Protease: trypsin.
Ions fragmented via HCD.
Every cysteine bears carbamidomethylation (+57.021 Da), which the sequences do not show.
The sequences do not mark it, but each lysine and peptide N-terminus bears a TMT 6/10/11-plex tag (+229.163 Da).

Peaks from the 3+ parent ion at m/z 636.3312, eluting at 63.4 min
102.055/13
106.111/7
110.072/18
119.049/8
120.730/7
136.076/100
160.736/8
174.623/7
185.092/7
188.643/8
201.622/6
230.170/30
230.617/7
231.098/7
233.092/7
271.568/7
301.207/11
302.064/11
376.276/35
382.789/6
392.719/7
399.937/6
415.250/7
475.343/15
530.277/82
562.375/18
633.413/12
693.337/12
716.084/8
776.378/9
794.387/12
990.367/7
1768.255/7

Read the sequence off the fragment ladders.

The precursor ion at m/z 636.3312 carries charge 3+, so its neutral mass is 1905.972 Da.

We read the y series from the C-terminus, starting from water plus a proton (19.018):
y1 376.276: +357.258 = K(+229.16)
y2 475.343: +99.067 = V
y3 562.375: +87.032 = S
y4 633.413: +71.038 = A
What is left from the last y ion to MH+: 1273.57 = residues left unassigned

b ladder as read from the N-terminus, with a proton (1.007) as the base:
b1 301.207: +300.200 = A with the terminal +229.16
b2 415.250: +114.043 = N
b3 530.277: +115.027 = D
b4 693.337: +163.060 = Y
b5 794.387: +101.050 = T

Given the precursor mass, the b ion at 794.387 and the y ion at 633.413 break bonds that are 480.19 apart: residues left unassigned

Result: ANDYT<gap 480.19>ASVK, incomplete where a mass is shown.

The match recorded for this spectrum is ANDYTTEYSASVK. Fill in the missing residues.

480.19: TEYS, 480.186 by calculation
Peptide mass: 1905.973 Da (calculated).

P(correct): 0.99
Matched peaks: 376.276 (y1) | 188.643 (y1²⁺) | 475.343 (y2) | 562.375 (y3) | 633.413 (y4) | 301.207 (b1) | 415.250 (b2) | 530.277 (b3) | 693.337 (b4) | 794.387 (b5) | 776.378 (b5-H2O) | 231.098 (internal TE) | 102.055 (imm E) | 136.076 (imm Y) | 230.170 (intact tag)